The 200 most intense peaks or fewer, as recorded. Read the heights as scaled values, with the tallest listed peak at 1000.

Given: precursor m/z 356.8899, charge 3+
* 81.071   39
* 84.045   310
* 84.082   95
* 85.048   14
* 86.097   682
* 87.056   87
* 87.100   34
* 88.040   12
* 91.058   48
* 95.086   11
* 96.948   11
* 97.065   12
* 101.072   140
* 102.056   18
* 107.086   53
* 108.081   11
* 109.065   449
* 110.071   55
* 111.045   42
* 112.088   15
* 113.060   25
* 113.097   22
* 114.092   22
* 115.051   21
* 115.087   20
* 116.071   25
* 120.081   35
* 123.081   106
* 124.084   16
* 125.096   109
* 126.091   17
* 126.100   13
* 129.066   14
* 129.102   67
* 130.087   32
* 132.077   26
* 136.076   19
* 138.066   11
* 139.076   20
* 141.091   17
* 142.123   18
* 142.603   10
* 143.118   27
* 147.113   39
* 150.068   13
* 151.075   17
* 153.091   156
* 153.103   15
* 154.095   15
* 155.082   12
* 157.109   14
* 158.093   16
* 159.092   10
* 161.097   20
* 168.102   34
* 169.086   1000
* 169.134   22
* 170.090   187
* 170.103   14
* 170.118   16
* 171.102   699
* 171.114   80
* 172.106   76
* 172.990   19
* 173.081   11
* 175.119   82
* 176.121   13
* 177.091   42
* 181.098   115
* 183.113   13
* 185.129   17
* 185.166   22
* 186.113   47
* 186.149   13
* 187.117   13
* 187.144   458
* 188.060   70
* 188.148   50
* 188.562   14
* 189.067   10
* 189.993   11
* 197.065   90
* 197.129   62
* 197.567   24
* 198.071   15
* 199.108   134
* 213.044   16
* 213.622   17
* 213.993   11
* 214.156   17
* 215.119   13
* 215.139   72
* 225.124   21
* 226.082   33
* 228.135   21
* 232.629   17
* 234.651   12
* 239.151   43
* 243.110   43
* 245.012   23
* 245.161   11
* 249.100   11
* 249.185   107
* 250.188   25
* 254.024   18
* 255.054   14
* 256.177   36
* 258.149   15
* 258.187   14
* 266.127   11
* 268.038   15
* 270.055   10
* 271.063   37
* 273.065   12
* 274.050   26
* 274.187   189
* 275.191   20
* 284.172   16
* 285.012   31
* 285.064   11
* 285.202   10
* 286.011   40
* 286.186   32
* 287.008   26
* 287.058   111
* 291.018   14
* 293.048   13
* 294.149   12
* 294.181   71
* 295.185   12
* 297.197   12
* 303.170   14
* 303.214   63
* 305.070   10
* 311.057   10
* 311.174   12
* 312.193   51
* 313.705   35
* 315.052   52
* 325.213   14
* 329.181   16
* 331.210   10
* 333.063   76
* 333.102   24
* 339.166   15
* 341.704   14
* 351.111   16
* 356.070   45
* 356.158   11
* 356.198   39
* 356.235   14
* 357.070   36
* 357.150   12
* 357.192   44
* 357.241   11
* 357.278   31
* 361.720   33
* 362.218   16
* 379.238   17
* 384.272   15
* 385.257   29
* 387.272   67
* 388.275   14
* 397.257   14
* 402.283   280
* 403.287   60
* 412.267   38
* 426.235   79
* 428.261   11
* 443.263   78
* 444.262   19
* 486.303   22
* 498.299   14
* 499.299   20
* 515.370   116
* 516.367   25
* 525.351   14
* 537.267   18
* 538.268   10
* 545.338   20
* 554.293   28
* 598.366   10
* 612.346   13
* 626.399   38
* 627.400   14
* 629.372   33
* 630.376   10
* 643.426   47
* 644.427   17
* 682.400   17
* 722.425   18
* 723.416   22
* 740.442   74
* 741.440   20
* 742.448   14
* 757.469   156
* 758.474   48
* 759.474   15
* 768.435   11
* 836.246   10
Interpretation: PTINQLVRK, probability 99%
Modified residues: none | Formula: C47H85N15O13 | Matched intensity: 32% | Bond coverage: 8 of 8 | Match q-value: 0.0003 | Neutral mass: 1067.648 Da | Residues whose order the peaks leave open: none
Matched peaks: 84.05 (imm Q-NH3); 84.08 (imm K-NH3); 85.05 (imm Q-NH3 iso1); 86.10 (imm L/I); 87.06 (imm N); 87.10 (imm L/I iso1); 101.07 (imm Q); 112.09 (imm R-NH3); 129.10 (y(1)-H2O); 130.09 (y(1)-NH3); 147.11 (y(1)); 171.11 (a(2)); 181.10 (b(2)-H2O); 199.11 (b(2)); 258.19 (y(4)^2); 285.20 (y(2)-H2O); 286.19 (y(2)-NH3); 294.18 (b(3)-H2O); 295.19 (b(3)-H2O iso1); 303.21 (y(2)); 311.17 (internal-TIN-H2O); 312.19 (b(3)); 313.71 (y(5)-NH3^2); 329.18 (internal-TIN); 379.24 (y(6)^2); 384.27 (y(3)-H2O); 385.26 (y(3)-NH3); 402.28 (y(3)); 403.29 (y(3) iso1); 426.24 (b(4)); 486.30 (y(8)^2); 515.37 (y(4)); 537.27 (b(5)-NH3); 538.27 (b(5)-NH3 iso1); 554.29 (b(5)); 626.40 (y(5)-NH3); 627.40 (y(5)-NH3 iso1); 643.43 (y(5)); 644.43 (y(5) iso1); 740.44 (y(6)-NH3); 741.44 (y(6)-NH3 iso1); 742.45 (y(6)-NH3 iso2); 757.47 (y(6)); 758.47 (y(6) iso1); 759.47 (y(6) iso2)

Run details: Sampled organism(s): Nitrospira moscoviensis. Sample conditions: strain: M-1; genome: NZ_CP011801.1; material: cells; medium: NOB mineral salts medium with nitrite; setting: membrane bioreactor, steady state; extract: membrane protein fraction (DDM solubilised). The protease used was trypsin. Spectrometer: Q Exactive.